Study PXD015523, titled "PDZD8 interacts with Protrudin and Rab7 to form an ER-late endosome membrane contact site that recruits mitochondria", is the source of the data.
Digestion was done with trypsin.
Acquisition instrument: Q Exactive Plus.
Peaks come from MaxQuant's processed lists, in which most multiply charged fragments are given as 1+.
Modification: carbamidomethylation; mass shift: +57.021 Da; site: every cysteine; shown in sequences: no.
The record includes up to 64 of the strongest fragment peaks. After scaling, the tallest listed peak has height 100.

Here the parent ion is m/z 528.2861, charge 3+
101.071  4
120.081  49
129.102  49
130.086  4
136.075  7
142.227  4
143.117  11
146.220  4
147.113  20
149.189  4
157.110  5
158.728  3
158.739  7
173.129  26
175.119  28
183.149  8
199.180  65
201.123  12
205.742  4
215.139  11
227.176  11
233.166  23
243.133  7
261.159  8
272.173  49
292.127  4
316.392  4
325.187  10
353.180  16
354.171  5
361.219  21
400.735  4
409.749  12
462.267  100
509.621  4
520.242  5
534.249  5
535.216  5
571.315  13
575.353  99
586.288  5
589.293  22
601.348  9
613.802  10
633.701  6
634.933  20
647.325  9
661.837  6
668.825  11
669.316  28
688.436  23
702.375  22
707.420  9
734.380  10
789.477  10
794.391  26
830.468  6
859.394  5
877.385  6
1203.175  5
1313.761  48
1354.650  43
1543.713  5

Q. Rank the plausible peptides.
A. {"LSSGFQSSTLLTSVR": "very high"}

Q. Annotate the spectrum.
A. 462.267: y4, 575.353: y5, 120.081: imm F, 175.119: y1, 173.129: a2, 688.436: y6, 361.219: y3, 201.123: b2, 789.477: y7, 157.110: y1-H2O, 292.127: internal SGF, 101.071: imm Q

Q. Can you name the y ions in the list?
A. y1, y3, y4, y5, y6 and y7.

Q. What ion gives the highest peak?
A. That peak, m/z 462.267, is y4: the last 4 residues (TSVR), charge 1+.

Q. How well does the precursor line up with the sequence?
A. By calculation the m/z is 528.2860, which means an error of +0.1 ppm.